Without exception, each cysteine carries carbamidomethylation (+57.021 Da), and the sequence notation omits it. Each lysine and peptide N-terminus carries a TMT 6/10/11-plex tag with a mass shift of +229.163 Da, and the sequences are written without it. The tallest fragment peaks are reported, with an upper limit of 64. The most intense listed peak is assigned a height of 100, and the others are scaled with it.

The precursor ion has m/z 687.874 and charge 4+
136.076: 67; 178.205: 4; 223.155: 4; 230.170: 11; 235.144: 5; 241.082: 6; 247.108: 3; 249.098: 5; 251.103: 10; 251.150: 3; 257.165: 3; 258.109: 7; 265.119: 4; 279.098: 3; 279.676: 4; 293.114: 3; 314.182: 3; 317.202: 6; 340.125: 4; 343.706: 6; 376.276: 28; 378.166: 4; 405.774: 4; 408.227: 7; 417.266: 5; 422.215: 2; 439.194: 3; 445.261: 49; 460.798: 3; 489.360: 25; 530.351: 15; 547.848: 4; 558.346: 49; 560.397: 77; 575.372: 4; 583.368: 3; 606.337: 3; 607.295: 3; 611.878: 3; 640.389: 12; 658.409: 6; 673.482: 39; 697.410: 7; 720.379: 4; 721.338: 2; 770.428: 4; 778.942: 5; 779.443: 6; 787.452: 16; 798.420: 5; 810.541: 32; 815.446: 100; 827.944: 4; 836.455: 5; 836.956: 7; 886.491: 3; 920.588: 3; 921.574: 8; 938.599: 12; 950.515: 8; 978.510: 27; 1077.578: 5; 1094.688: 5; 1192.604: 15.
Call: SQIQEYVDYNGGAGVQHIALK (confidence 0.99)
Chemical formula: C117[13C]8H196N30[15N]2O37; Calculated mass: 2747.4648 Da; Cleavages seen: 18 of 20; From protein: 4-hydroxyphenylpyruvate dioxygenase (Hpd, P49429); Protein's organism: Mus musculus; Order taken from the database: Q4-E5, G14-V15
Peak annotations: 136.076 = imm(Y); 223.155 = int. HI-CO; 230.170 = cleaved tag; 251.103 = int. DY-CO; 251.150 = int. HI; 258.109 = int. QE; 265.119 = int. EY-CO; 279.098 = int. DY; 293.114 = int. EY; 317.202 = b1; 376.276 = y1; 378.166 = int. YVD; 405.774 = y5 2+; 417.266 = a2; 422.215 = int. GVQH; 445.261 = b2; 489.360 = y2; 530.351 = a3; 547.848 = y8 2+; 558.346 = b3; 560.397 = y3; 583.368 = y9 2+; 611.878 = y10 2+; 640.389 = y11 2+; 673.482 = y4; 697.410 = y12 2+; 770.428 = y13-NH3 2+; 778.942 = y13 2+; 779.443 = y13 2+ iso1; 787.452 = a5; 798.420 = b5-NH3; 810.541 = y5; 815.446 = b5; 827.944 = y14-NH3 2+; 836.455 = y14 2+; 836.956 = y14 2+ iso1; 921.574 = y6-NH3; 938.599 = y6; 950.515 = a6; 978.510 = b6; 1077.578 = b7; 1094.688 = y8; 1192.604 = b8

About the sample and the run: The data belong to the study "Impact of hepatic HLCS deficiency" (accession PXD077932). Sample organism: Mus musculus. Recorded for this sample: run type: fraction series; material: liver; genotype: Hlcs floxed; time: 24 h fasted; tmt mix: eGFP-injected control and iCre-injected Hlcs liver knockout; fraction: 5. Proteolysis was carried out with trypsin. Fragment spectra were generated by HCD and measured on Orbitrap Fusion Lumos.